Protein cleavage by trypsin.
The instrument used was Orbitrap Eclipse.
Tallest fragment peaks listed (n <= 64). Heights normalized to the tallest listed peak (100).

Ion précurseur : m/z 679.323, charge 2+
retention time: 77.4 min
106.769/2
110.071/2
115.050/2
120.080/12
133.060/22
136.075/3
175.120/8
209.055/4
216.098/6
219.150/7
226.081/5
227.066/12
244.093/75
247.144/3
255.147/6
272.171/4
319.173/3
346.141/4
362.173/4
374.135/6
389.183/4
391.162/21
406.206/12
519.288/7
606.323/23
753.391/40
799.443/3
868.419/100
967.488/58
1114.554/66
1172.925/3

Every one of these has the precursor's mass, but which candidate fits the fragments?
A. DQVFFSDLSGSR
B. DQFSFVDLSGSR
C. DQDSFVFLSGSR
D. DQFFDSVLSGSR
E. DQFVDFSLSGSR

Final answer: E, DQFVDFSLSGSR. For the b and y ions, the match counts are 7 for A, 8 for B, 6 for C, 8 for D and 11 for E.

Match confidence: 0.99
Matched peaks:
120.080: immonium F
175.120: y1
216.098: a2
219.150: int. FV-CO
226.081: b2-H2O
227.066: b2-NH3
244.093: b2
247.144: int. FV
319.173: y3
362.173: int. FVD
374.135: b3-NH3
389.183: y4-NH3
391.162: b3
406.206: y4
519.288: y5
606.323: y6
753.391: y7
868.419: y8
967.488: y9
1114.554: y10